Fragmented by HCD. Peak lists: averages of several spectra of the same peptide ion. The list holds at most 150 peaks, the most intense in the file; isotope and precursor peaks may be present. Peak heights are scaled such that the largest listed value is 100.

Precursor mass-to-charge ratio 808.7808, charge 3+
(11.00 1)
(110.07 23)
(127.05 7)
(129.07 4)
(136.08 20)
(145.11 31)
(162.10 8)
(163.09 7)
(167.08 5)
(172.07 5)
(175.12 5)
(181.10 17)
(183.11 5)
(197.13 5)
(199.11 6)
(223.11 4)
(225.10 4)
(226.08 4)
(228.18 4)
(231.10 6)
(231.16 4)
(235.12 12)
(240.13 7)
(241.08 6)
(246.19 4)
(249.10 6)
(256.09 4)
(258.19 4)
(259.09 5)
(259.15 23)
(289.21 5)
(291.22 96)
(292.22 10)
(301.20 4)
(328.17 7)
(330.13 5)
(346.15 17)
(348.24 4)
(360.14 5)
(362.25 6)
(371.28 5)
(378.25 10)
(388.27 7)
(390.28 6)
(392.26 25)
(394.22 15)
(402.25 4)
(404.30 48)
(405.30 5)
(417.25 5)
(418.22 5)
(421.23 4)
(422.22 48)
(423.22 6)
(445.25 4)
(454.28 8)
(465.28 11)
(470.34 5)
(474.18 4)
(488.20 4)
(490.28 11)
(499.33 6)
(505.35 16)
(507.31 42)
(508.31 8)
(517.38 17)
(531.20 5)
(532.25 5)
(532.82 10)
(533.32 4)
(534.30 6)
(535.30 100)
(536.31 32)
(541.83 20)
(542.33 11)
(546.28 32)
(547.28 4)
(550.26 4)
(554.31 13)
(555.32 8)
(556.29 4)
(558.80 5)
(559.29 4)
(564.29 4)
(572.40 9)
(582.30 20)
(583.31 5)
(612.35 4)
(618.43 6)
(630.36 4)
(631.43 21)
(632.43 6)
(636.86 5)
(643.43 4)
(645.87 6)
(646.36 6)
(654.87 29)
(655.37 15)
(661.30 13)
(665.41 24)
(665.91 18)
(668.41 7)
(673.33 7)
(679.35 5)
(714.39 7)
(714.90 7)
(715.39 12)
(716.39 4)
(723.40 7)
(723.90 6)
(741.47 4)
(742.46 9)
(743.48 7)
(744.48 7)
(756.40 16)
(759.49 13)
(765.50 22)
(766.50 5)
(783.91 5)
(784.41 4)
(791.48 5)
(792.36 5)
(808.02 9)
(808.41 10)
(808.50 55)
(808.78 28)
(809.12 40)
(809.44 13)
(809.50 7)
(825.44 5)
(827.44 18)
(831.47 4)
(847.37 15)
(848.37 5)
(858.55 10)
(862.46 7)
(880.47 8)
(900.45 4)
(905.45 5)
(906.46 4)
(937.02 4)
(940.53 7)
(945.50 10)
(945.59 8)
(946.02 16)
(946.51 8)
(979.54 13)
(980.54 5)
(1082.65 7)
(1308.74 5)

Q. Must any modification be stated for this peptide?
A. Affirmative: an iTRAQ 4-plex tag on the N-terminus and an iTRAQ 4-plex tag on K18.

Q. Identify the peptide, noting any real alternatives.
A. (+144.10)-NYIPTFVHPEHSVQNLLK(+144.10)
P(correct): 99%
Runners-up: none in contention

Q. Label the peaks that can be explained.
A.
535.30 → b3+
291.22 → y1+
404.30 → y2+
422.22 → b2+
507.31 → a3+
809.12 → precursor+++ iso1
536.31 → b3+ iso1
145.11 → intact tag
654.87 → y10++
808.78 → precursor+++
110.07 → immonium H
259.15 → b1+
631.43 → y4+
541.83 → y8++
136.08 → immonium Y
582.30 → int PTFVH
517.38 → y3+
181.10 → int PT-H2O
394.22 → a2+
655.37 → y10++ iso1
809.44 → precursor+++ iso2
979.54 → b7+
759.49 → y5+
235.12 → int HP
715.39 → b5-H2O+
542.33 → y8++ iso1
292.22 → y1+ iso1
532.82 → y8-H2O++
858.55 → y6+
742.46 → y5-NH3+
945.59 → y7+
508.31 → a3+ iso1
880.47 → b6+
714.90 → y11-H2O++ iso1
714.39 → y11-H2O++
723.40 → y11++
1082.65 → y8+
862.46 → b6-H2O+
743.48 → y5-NH3+ iso1
645.87 → y10-H2O++
632.43 → y4+ iso1
646.36 → y10-H2O++ iso1
423.22 → b2+ iso1
199.11 → int PT
723.90 → y11++ iso1
558.80 → b8++
679.35 → int PTFVHP
583.31 → int PTFVH iso1
1308.74 → y10+
980.54 → b7+ iso1
405.30 → y2+ iso1
533.32 → y8-H2O++ iso1
225.10 → int HS
445.25 → int PTFV
937.02 → y15-NH3++
716.39 → b5-H2O+ iso1
231.16 → a1+
550.26 → int PEHSV

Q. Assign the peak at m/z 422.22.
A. The m/z 422.22 peak is b2+, meaning the first 2 residues (NY), charge 1+.

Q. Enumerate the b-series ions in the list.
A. b1, b2, b3, b6, b7 and b8.